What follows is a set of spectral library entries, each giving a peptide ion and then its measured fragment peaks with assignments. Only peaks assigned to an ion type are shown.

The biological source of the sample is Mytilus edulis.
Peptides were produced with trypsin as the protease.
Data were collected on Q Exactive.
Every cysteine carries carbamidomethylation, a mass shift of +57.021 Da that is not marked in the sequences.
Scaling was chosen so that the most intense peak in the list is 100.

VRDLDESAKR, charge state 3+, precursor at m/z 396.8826
84.045 31 E-H2O immonium
84.081 47 K-NH3 immonium
86.097 46 L/I immonium
88.040 11 D immonium
102.055 51 E immonium
112.087 8 R-NH3 immonium
131.081 6 int SA-CO
158.092 5 y1-NH3
159.076 5 int SA
175.119 52 y1
186.105 6 b3²⁺
187.629 8 y3²⁺
217.082 3 int ES
231.145 23 y4²⁺
239.150 16 b2-NH3
256.177 9 b2
286.187 10 y2-NH3
286.661 38 y5-H2O²⁺
295.667 6 y5²⁺
300.159 8 b5²⁺
303.214 29 y2
354.177 7 b3-NH3
357.224 10 y3-NH3
371.204 47 b3
374.251 40 y3
390.879 6 parent-H2O³⁺
443.273 4 y4-H2O
444.259 7 y4-NH3
456.292 7 a4
461.283 60 y4
484.288 20 b4
500.246 8 int RDLD
536.280 3 y9-H2O²⁺
572.316 13 y5-H2O
590.326 20 y5
599.315 100 b5
700.360 7 a6
705.353 8 y6
728.359 18 b6
815.385 2 b7
Chance of being right: 99%

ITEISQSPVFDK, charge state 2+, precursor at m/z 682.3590
101.071 17 Q immonium
102.055 26 E immonium
120.080 33 F immonium
129.102 94 y1-H2O
130.086 33 y1-NH3
147.112 52 y1
185.092 15 int SP
187.143 39 a2
197.128 100 b2-H2O
201.122 14 int IS
203.102 14 int TE-CO
213.086 27 int TE-H2O
215.138 50 b2
216.097 12 int SQ
231.096 29 int TE
262.139 21 y2
284.159 12 int SPV
326.169 57 b3-H2O
344.183 20 b3
409.207 51 y3
459.223 23 int PVFD
605.328 81 y5
692.357 49 y6
803.392 11 y7-NH3
907.449 86 y8
1020.533 42 y9
1149.569 30 y10
1250.612 16 y11
Chance of being right: 99%